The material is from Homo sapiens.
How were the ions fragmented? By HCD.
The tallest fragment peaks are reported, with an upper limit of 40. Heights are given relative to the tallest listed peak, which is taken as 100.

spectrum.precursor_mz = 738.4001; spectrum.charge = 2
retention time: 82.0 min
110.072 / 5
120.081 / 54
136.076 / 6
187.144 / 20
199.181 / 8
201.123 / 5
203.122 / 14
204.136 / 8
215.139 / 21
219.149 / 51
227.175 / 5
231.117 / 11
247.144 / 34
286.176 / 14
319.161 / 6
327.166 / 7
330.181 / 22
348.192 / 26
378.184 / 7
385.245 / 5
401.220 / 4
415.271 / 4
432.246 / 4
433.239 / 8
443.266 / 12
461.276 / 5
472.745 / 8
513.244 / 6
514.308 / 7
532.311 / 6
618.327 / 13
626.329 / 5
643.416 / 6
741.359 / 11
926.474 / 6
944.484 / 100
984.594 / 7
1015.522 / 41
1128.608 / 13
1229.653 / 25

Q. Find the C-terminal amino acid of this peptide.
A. Lysine, i.e. K.

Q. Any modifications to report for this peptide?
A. The answer is no.

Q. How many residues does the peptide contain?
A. Residue count: 13.

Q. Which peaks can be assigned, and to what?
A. {"204.136": "y2 +GK", "319.161": "y3 +D", "432.246": "y4 +L", "618.327": "y5 +W", "944.484": "y8 +PTQ", "472.745": "y8 2+", "1015.522": "y9 +A", "1128.608": "y10 +L", "1229.653": "y11 +T", "247.144": "b2 +FV", "348.192": "b3 +T", "461.276": "b4 +L", "532.311": "b5 +A", "926.474": "y8-H2O", "330.181": "b3-H2O", "443.266": "b4-H2O", "514.308": "b5-H2O", "219.149": "a2", "187.144": "TL-CO internal", "201.123": "VT internal", "215.139": "TL internal", "286.176": "TLA internal", "327.166": "PTQ internal", "385.245": "VTLA internal", "513.244": "PTQW internal", "626.329": "PTQWL internal", "741.359": "PTQWLD internal", "120.081": "imm(F)"}

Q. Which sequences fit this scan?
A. FVTLAPTQWLDGK
Estimated confidence: 99%

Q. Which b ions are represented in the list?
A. b2, b3, b4 and b5.

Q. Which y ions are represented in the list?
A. y2, y3, y4, y5, y8, y9, y10 and y11.